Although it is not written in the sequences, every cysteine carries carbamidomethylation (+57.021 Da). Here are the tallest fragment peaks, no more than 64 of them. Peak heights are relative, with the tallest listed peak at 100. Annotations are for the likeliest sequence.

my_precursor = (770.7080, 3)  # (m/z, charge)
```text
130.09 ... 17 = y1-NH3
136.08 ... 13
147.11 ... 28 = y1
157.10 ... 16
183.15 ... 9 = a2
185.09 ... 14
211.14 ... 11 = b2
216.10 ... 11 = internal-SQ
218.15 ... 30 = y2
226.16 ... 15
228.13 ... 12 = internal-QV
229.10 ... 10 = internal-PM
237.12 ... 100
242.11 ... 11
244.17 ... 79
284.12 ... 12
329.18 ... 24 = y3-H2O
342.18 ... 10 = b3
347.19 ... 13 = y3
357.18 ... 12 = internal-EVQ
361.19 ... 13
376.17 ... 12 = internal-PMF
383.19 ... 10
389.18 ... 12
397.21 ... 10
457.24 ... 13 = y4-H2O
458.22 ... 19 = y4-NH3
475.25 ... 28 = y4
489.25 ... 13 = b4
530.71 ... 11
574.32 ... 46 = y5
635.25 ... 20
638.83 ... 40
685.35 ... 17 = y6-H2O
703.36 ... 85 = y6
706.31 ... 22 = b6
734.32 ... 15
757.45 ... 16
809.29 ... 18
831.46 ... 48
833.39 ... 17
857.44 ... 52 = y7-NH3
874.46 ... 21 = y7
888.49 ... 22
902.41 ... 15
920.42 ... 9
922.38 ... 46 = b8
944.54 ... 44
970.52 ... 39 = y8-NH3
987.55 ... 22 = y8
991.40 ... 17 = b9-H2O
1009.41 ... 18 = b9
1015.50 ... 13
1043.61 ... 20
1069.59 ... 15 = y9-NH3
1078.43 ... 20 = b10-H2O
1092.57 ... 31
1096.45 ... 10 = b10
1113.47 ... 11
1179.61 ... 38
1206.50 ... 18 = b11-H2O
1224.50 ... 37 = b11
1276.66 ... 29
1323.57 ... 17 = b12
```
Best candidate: LPMFGCTDSSQVLK(carb)EVQEAK
Est. probability: 85%
Mods: carbamylation on K14; Formula: C98H160N26O34S2; Intensity explained: 52%; Bonds covered: 16 of 19; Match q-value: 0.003; Protein's organism: Cajanus cajan; Order taken from the database: L1-P2, G5-C6, T7-D8

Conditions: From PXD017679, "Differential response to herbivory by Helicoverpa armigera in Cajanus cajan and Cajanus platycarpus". The sample comes from Cajanus cajan. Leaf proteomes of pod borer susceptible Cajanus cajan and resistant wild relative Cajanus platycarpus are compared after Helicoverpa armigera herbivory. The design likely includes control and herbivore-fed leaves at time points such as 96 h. Recorded for this sample: material: leaf. Proteolytic enzyme: trypsin. Instrument: Q Exactive HF.